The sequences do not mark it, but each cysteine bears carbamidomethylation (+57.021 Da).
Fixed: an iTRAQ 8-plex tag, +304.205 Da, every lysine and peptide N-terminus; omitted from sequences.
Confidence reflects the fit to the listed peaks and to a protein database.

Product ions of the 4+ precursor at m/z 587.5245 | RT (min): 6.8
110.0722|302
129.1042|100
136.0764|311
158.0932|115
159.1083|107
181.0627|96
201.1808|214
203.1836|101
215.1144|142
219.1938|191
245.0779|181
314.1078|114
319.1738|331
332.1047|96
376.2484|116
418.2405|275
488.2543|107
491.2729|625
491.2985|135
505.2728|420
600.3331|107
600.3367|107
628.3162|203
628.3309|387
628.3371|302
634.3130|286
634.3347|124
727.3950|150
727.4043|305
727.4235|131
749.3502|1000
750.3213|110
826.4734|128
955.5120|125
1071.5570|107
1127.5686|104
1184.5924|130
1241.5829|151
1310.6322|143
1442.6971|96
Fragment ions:
| m/z | ion |
|---|---|
| 110.0722 | Imm-H |
| 158.0932 | y1-NH3 |
| 215.1144 | y2-NH3 |
| 245.0779 | ED internal |
| 319.1738 | y3 |
| 332.1047 | DES internal |
| 376.2484 | b1 |
| 418.2405 | y4 |
| 488.2543 | y5-NH3 |
| 491.2729 | b2 |
| 505.2728 | y5 |
| 600.3367 | a3 |
| 628.3371 | b3 |
| 634.3130 | y6 |
| 727.4043 | b4 |
| 749.3502 | y7 |
| 826.4734 | b5 |
| 955.5120 | b6 |
| 1127.5686 | b8 |
| 1184.5924 | b9 |
| 1241.5829 | b10 |
| 1310.6322 | b11-H2O |
| 1442.6971 | b13 |
Putative peptide: ADHVVEDGGGSGGGVDESVSGR
Chance of being right: 0.99
PTMs: only the fixed ones | Formula: C87[13C]7H151N30[15N]O39 | Share of listed intensity explained: 68% | Precursor neutral mass: 2346.069 Da | Stretches of unproven order: D7-G8, S11-G13, G14-V15, S20-R22

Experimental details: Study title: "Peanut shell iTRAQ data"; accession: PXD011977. The sample is from Arachis hypogaea. Experimental condition: run type: fraction series; material: shell; extract: high-pH reversed-phase peptide fraction; itraq channels: mixed treatment conditions. Proteolysis was carried out with trypsin. What were the spectra measured on? TripleTOF 5600.